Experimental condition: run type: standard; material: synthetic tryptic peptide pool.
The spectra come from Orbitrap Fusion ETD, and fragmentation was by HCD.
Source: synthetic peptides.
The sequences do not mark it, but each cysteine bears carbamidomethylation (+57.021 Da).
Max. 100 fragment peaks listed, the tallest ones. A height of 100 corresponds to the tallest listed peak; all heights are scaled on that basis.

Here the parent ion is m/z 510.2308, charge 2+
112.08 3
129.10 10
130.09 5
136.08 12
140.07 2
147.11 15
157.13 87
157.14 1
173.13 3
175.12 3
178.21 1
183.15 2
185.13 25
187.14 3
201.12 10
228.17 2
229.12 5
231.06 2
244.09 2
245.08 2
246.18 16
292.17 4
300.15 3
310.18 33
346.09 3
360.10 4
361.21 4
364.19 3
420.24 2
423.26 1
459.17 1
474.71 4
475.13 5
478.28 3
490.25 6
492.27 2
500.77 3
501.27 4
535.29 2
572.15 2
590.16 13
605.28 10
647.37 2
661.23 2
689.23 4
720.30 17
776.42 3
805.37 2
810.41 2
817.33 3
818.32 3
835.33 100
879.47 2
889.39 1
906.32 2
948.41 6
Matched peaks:
- y1-H2O, 129.10
- y1-NH3, 130.09
- y1, 147.11
- a2, 157.13
- b2, 185.13
- internal LD-CO, 201.12
- y2-H2O, 228.17
- internal LD, 229.12
- internal DD, 231.06
- internal DE, 245.08
- y2, 246.18
- b3, 300.15
- internal DDD, 346.09
- internal DDE, 360.10
- y3, 361.21
- internal LDDD, 459.17
- y8 2+, 474.71
- internal DDDE, 475.13
- y4, 490.25
- y5, 605.28
- y6, 720.30
- y7-H2O, 817.33
- y7-H2O 13C, 818.32
- y7, 835.33
- y8, 948.41
Assignment: ALDDDEDVK
Posterior probability: 99%
Other possibilities: none
Modifications: none
Calculated monoisotopic mass: 1018.4455 Da
Order not fixed by the main ion series: none